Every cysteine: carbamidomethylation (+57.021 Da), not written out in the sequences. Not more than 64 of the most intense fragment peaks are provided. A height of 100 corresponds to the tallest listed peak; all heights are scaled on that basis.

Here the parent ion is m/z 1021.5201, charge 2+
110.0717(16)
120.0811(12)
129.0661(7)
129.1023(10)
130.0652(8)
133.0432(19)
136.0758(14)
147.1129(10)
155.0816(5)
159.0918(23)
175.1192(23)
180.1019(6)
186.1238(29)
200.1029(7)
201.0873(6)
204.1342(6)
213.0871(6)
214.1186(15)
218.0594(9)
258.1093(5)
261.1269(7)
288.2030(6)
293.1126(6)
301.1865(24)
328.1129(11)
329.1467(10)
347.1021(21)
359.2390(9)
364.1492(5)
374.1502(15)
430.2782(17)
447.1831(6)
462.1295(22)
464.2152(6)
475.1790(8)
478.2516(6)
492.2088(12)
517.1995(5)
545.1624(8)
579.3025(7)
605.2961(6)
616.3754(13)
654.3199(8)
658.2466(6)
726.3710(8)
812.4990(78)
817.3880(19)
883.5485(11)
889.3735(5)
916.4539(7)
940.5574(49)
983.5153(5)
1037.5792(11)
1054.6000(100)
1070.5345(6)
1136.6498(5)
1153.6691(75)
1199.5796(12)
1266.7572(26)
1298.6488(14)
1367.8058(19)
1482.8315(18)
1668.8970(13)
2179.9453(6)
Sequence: NVCGEDTLVNGAPVSVAALR
Confidence in the match: confident, 99%
Chemical formula: C85H144N26O30S
Calculated mass: 2041.0262 Da
Matched intensity: 63%
Backbone bonds with an ion: 14 of 19
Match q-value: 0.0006
Assigned peaks:
- y1, 175.1192
- y2, 288.2030
- y3, 359.2390
- y4, 430.2782
- y6, 616.3754
- y8, 812.4990
- y10, 940.5574
- y11, 1054.6000
- y12, 1153.6691
- y13, 1266.7572
- y14, 1367.8058
- y15, 1482.8315
- y17, 1668.8970
- b2, 214.1186
- b3, 374.1502
- b8, 889.3735
- y11-NH3, 1037.5792
- y12-NH3, 1136.6498
- a2, 186.1238
- int(GA), 129.0661
- int(CG), 218.0594
- int(CGE), 347.1021
- int(CGED), 462.1295
- immonium C(cam), 133.0432

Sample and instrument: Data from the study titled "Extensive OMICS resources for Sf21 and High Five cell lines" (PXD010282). The study covers Spodoptera frugiperda and Trichoplusia ni. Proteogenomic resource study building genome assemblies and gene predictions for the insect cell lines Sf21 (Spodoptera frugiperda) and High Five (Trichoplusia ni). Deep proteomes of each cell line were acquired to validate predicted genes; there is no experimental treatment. Experimental condition: strain: Sf21; material: cells; extract: tryptic peptides, high pH reversed-phase prefractionated; method: MaxQuant Andromeda peak list, HCD FTMS. The peptides result from digestion with trypsin. Fragment peaks have been charge-reduced to 1+ wherever their charge could be determined.